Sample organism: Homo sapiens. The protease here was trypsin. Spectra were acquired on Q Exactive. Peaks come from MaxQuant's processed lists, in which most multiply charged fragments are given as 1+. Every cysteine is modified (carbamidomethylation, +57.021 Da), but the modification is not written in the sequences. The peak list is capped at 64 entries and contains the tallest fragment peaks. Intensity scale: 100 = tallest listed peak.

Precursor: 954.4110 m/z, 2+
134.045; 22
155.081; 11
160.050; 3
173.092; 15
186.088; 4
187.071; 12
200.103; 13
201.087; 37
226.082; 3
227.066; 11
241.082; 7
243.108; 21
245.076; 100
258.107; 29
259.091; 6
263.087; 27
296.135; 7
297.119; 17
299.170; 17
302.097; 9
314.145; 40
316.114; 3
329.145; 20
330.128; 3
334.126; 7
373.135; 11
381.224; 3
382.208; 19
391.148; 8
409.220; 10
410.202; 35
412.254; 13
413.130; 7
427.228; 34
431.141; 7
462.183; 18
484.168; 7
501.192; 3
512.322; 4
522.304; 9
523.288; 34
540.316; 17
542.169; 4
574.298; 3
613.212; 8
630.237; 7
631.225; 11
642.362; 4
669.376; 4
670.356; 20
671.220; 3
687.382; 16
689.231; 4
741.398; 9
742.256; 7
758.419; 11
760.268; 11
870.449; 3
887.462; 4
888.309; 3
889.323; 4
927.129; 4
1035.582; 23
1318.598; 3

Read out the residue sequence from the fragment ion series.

The precursor sits at m/z 954.4110 with charge 2+, so the neutral mass is 1906.807 Da.

y ions in order from the C-terminus, measured from water plus a proton (19.018):
y1 134.045: +115.027 = D
y2 263.087: +129.042 = E
y3 334.126: +71.039 = A
y4 391.148: +57.022 = G
y5 462.183: +71.035 = A
What remains between the final y ion and the whole peptide (MH+)? 1445.63 = a gap, left open

Starting from a proton (1.007), the b series reads from the N-terminus:
b2 243.108: +242.101 = possibly N + Q (order not shown)
b3 314.145: +71.037 = A
b4 427.228: +113.083 = L/I
b5 540.316: +113.088 = L/I
b6 687.382: +147.066 = F
b7 758.419: +71.037 = A
b8 887.462: +129.043 = E

The complement of y 462.183 lies 559.18 from b 887.462: a gap, left open

Partial sequence: {242.101}ALLFAE{559.18}AGAED. Mass does not tell L from I, so L stands for either.

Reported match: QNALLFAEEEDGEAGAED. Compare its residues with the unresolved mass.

242.101 = QN (calculated 242.102)
559.18 = EEDGE (calculated 559.176)
The whole peptide comes to 1906.807 Da, against 1906.807 measured.

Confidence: 99%
Peak assignments: 245.076: y2-H2O, 314.145: b3, 201.087: internal AE, 410.202: b4-NH3, 427.228: b4, 523.288: b5-NH3, 258.107: internal GEA, 263.087: y2, 134.045: y1, 243.108: b2, 329.145: internal EAGA, 670.356: b6-NH3, 462.183: y5, 297.119: b3-NH3, 299.170: internal NAL, 540.316: b5, 687.382: b6, 173.092: internal AE-CO, 412.254: internal NALL, 200.103: internal AGA, 187.071: internal GE, 758.419: b7, 373.135: y4-H2O, 409.220: b4-H2O, 522.304: b5-H2O, 741.398: b7-NH3, 302.097: internal EDG, 391.148: y4, 296.135: b3-H2O, 334.126: y3, 431.141: internal EEDG, 630.237: y7-H2O, 241.082: internal EE-H2O, 259.091: internal EE, 887.462: b8, 186.088: internal NA, 512.322: a5, 669.376: b6-H2O, 316.114: y3-H2O, 226.082: b2-NH3, 330.128: internal AEE